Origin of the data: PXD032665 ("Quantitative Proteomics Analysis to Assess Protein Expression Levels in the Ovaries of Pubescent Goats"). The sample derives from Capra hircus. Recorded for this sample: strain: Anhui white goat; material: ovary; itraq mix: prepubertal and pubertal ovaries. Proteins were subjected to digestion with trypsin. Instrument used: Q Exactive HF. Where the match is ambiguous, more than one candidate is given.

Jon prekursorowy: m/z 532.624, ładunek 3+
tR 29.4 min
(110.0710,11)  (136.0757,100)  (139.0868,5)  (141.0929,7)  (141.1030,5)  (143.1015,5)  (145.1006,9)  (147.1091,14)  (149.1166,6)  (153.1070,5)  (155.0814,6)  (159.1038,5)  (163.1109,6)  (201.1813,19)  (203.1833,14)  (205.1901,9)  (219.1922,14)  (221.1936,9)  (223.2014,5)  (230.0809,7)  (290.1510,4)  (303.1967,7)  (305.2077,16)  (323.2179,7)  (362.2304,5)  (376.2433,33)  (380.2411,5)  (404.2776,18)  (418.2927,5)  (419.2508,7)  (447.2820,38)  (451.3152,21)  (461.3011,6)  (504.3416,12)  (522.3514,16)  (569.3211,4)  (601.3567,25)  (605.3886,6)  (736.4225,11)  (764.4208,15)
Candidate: (+304.21)-AAPGYYM(+15.99)AK(+304.21)
Confidence: confident
Modified residues: an iTRAQ 8-plex tag on the N-terminus, oxidation on M7 and an iTRAQ 8-plex tag on K9; Calculated monoisotopic mass: 1594.8639 Da; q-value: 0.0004; Precursor neutral mass: 1594.850 Da; Order not shown by the fragments: P3-G4, Y6-M7
Identified fragments:
- 136.08: Imm-Y
- 155.08: internal-PG
- 305.21: tag ion
- 376.24: b1
- 447.28: b2
- 451.32: y1
- 504.34: y2-H2O
- 522.35: y2
- 601.36: b4
- 605.39: y3-CH4SO
- 736.42: a5
- 764.42: b5